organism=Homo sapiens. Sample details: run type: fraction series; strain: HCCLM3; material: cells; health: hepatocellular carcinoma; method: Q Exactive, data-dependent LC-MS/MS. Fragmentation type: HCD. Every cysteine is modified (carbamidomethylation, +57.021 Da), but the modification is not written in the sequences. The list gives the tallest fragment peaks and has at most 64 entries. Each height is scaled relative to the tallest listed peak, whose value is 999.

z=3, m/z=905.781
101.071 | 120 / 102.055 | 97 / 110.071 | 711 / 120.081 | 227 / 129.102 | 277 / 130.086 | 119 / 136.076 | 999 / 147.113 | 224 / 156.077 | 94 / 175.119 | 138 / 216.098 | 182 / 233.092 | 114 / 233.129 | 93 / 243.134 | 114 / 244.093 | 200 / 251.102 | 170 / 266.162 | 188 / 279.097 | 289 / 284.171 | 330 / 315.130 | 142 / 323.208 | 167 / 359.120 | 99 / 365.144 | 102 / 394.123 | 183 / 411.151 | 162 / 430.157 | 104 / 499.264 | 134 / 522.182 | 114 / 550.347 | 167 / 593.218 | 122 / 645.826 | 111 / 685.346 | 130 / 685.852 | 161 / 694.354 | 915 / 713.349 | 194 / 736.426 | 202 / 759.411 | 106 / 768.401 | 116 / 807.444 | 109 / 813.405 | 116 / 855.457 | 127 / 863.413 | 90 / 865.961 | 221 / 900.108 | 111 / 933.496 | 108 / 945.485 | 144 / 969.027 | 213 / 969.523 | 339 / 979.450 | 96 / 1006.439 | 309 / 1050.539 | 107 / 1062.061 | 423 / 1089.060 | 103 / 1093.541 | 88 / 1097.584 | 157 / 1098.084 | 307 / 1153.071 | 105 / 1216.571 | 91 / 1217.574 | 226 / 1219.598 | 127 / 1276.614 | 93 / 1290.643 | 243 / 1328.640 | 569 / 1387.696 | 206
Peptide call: YDDQAWARPPKPPTFGEFLSQHK
Chance of being right: 99%
Competing matches: none close
Formula: C126H179N33O35
Calculated monoisotopic mass: 2714.3241 Da
Explained intensity: 79%
Protein match: Coiled-coil domain-containing protein 9 (CCDC9, Q9Y3X0)
Residues: 316-338
Organism: Homo sapiens
Measured neutral mass: 2714.321 Da
Residues whose order the peaks leave open: Y1-D2, P9-K11, P13-F15, G16-E17, F18-L19, S20-Q21
Ion assignments:
y1: 147.11
y2: 284.17
y4: 499.26
y6: 759.41
y8: 945.49
y11: 1290.64
y11²⁺: 645.83
y12: 1387.70
y12²⁺: 694.35
y15²⁺: 855.46
y16²⁺: 933.50
y17²⁺: 969.03
y18²⁺: 1062.06
y19²⁺: 1097.58
b2: 279.10
b3: 394.12
b4: 522.18
b5: 593.22
b8: 1006.44
b11: 1328.64
b12²⁺: 713.35
b21²⁺: 1216.57
y1-H2O: 129.10
y1-NH3: 130.09
y2-H2O: 266.16
y12-H2O²⁺: 685.35
y19-NH3²⁺: 1089.06
a2: 251.10
p-NH3³⁺: 900.11
internal SQ: 216.10
internal DQ: 244.09
internal DQA: 315.13
internal PPK: 323.21
internal DDQ: 359.12
internal DDQA: 430.16
Q immonium: 101.07
E immonium: 102.06
H immonium: 110.07
F immonium: 120.08
Y immonium: 136.08
y12-H2O²⁺ isotope: 685.85
y17²⁺ isotope: 969.52
y19²⁺ isotope: 1098.08